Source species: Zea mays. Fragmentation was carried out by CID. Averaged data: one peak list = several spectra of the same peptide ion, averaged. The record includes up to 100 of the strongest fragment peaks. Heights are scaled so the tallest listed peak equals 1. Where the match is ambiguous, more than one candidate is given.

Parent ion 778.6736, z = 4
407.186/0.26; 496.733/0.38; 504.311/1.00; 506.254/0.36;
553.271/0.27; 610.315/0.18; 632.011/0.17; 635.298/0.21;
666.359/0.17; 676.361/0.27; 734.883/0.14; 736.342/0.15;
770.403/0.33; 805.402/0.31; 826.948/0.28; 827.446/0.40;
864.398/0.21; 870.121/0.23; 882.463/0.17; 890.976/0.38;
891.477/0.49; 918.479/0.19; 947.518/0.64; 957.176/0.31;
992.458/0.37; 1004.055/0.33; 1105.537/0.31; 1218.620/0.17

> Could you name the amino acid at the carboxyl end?
K, lysine.

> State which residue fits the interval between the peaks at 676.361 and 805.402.
The observed gap, 129.041, agrees with the residue mass of glutamate (E), 129.043.

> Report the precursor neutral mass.
Using (m/z − 1.00728) × 4, the mass is 3110.665 Da.

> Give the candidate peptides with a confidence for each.
DKYVETQQLLLQIAGHKDILEGDPFLK
Estimated confidence: 0.99

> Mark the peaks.
504.311	y4
676.361	y6
805.402	y7
918.479	y8
734.883	y13²⁺
770.403	y14²⁺
826.948	y15²⁺
890.976	y16²⁺
947.518	y17²⁺
632.011	y17³⁺
1004.055	y18²⁺
407.186	b3
506.254	b4
635.298	b5
736.342	b6
864.398	b7
992.458	b8
496.733	b8²⁺
1105.537	b9
553.271	b9²⁺
1218.620	b10
666.359	b11²⁺
870.121	b23³⁺
882.463	y16-NH3²⁺
827.446	y15²⁺ isotope
891.477	y16²⁺ isotope